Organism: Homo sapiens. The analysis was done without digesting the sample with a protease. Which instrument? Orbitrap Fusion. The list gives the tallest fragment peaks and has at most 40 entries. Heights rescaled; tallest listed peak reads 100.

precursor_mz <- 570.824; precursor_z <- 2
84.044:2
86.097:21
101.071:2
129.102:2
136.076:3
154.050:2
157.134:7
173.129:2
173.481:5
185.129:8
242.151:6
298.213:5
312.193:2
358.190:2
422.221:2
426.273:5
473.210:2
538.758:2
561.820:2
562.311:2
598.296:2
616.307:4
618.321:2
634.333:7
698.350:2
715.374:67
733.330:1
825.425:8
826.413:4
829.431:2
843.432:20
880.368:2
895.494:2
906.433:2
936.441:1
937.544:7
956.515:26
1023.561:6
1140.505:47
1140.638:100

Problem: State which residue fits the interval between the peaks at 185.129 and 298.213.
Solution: Measured gap 113.084 versus residue mass 113.084: a match to leucine or isoleucine (L/I).

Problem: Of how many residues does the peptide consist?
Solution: Number of residues: 10.

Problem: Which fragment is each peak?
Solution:
1140.638	parent
715.374	y_6
956.515	y_8
86.097	immonium L/I
843.432	y_7
185.129	b_2
825.425	y_7-18
157.134	a_2
1023.561	b_9
242.151	internal-IQ
426.273	b_4
298.213	b_3
826.413	y_7-17
84.044	immonium E-18
562.311	parent-17^2
101.071	immonium Q
698.350	y_6-17
561.820	parent-18^2
598.296	internal-PSREQ
422.221	y_7^2
618.321	y_5
895.494	b_8
358.190	y_6^2

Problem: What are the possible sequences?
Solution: ALIQPSREQV, 99%

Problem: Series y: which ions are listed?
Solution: y5, y6, y7 and y8.

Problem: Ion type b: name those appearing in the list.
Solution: b2, b3, b4, b8 and b9.